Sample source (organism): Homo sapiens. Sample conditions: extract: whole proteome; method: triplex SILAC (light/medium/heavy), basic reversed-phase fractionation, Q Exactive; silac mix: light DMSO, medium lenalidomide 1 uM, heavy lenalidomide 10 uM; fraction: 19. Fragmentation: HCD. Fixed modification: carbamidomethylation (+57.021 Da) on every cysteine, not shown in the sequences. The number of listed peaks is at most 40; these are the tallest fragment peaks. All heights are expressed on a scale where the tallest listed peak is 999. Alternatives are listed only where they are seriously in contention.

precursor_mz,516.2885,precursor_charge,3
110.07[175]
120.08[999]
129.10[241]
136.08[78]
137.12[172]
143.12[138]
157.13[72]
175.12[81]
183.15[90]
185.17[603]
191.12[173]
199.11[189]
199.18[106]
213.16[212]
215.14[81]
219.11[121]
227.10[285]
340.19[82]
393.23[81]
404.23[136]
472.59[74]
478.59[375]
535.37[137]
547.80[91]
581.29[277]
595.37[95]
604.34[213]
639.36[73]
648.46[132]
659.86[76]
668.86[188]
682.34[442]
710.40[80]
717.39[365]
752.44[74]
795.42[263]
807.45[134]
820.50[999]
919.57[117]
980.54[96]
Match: IPELNGKLTGMAFR
Conf.: 99%
Next best: none close
Mods: none | Calculated mass: 1545.8337 Da | Error: +6.4 ppm | Protein match: Glyceraldehyde-3-phosphate dehydrogenase (GAPDH, P04406) | Protein positions: 221-234 | Species: Homo sapiens | Neutral mass: 1545.844 Da | Order taken from the database: G6-K7, G10-M11, A12-F13
Identified fragments:
* 175.12 = y1
* 393.23 = y3
* 581.29 = y5
* 682.34 = y6
* 795.42 = y7
* 980.54 = y9
* 547.80 = y10^2
* 604.34 = y11^2
* 668.86 = y12^2
* 717.39 = y13^2
* 478.59 = y13^3
* 340.19 = b3
* 752.44 = b7
* 659.86 = y12-18^2
* 183.15 = a2
* 191.12 = int. AF-28
* 199.11 = int. PE-28
* 215.14 = int. LT
* 219.11 = int. AF
* 227.10 = int. PE
* 639.36 = int. PELNGK
* 120.08 = immonium F